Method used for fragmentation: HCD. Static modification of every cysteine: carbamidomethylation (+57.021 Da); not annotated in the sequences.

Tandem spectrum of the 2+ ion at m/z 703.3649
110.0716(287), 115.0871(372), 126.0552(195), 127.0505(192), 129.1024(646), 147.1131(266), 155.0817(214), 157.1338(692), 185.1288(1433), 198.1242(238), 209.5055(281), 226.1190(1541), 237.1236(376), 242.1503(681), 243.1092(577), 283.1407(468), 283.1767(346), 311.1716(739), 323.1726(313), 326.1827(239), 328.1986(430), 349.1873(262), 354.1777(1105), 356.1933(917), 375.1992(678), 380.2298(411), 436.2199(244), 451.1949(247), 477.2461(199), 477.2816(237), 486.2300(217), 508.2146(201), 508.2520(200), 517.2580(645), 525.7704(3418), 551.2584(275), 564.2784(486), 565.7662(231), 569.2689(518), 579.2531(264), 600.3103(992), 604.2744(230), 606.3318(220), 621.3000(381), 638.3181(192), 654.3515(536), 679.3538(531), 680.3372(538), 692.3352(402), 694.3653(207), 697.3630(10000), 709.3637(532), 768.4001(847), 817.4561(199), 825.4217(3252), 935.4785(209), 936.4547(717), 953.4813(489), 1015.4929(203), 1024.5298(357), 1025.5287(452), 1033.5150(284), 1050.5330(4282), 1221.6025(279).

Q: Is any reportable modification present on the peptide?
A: The answer is no.

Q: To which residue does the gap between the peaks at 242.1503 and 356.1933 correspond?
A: With a residue mass of 114.0429, asparagine (N) matches the gap of 114.0430.

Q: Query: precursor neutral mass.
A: Take the m/z, subtract 1.00728, multiply what remains by 2, and you get 1404.715 Da.

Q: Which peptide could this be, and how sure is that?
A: IAGNPQGAPPQGGNK
Confidence in the match: very high, 99%

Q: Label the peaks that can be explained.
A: 147.1131 is y1 | 375.1992 is y4 | 600.3103 is y6 | 697.3630 is y7 | 349.1873 is y7++ | 768.4001 is y8 | 825.4217 is y9 | 953.4813 is y10 | 477.2461 is y10++ | 1050.5330 is y11 | 525.7704 is y11++ | 1221.6025 is y13 | 185.1288 is b2 | 242.1503 is b3 | 356.1933 is b4 | 709.3637 is b8 | 129.1024 is y1-H2O | 486.2300 is y5-NH3 | 680.3372 is y7-NH3 | 936.4547 is y10-NH3 | 1033.5150 is y11-NH3 | 517.2580 is y11-NH3++ | 436.2199 is b5-NH3 | 564.2784 is b6-NH3 | 621.3000 is b7-NH3 | 692.3352 is b8-NH3 | 157.1338 is a2 | 328.1986 is a4 | 694.3653 is precursor-H2O++ | 198.1242 is int PQ-CO | 226.1190 is int PQ | 243.1092 is int AGN | 283.1407 is int PQG | 323.1726 is int PPQ | 354.1777 is int PQGA | 551.2584 is int PPQGGN

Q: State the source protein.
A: Basic salivary proline-rich protein 2 (PRB2, P02812), residues 32 to 46.